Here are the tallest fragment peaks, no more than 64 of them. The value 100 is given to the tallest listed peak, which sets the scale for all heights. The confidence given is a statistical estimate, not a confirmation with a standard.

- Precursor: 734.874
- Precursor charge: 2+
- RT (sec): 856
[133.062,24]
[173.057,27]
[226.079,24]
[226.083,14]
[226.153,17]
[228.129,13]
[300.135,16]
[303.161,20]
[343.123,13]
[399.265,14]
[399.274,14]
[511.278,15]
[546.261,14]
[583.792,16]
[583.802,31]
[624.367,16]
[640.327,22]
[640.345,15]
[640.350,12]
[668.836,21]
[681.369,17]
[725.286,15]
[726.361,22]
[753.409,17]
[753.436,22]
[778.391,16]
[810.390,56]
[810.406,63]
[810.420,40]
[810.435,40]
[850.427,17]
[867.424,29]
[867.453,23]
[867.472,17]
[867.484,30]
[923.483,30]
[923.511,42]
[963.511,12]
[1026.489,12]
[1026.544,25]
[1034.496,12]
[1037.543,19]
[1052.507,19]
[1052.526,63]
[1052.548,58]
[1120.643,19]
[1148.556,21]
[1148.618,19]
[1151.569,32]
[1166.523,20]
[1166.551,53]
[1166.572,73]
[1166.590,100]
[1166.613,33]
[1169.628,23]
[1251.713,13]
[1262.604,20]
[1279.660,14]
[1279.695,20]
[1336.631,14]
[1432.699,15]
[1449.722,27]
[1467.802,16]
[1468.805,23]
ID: GNQPKGVEIENLGN
Estimated probability: 0.99
Backbone bonds with an ion: 8 of 13 | Taxon: Homo sapiens | Order taken from the database: G1-Q3, P4-V7
Peak annotations:
133.062	y1
173.057	y2-NH3
300.135	b3
303.161	y3
511.278	int(PKGVE)
546.261	y5
583.792	b11(2+)
624.367	int(PKGVEI)
640.327	b12(2+)
668.836	b13(2+)
681.369	b7
726.361	p-NH3(2+)
810.406	b8
923.483	b9
1034.496	b10-H2O
1052.548	b10
1148.556	b11-H2O
1151.569	y11-H2O
1166.572	b11
1169.628	y11
1262.604	b12-NH3
1279.660	b12

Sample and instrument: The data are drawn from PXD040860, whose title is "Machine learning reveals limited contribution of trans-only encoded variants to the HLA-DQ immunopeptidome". Species sampled: Homo sapiens. Recorded for this sample: run type: fraction series; strain: IHW09023; material: HLA-homozygous B lymphoblastoid cells; medium: RPMI with 15% fetal bovine serum and sodium pyruvate; extract: HLA-DQ-bound peptides (SPVL3 antibody affinity eluate); fraction: RP-HPLC fraction 18. Digestion protocol: none (no protease). Data were collected on TripleTOF 5600.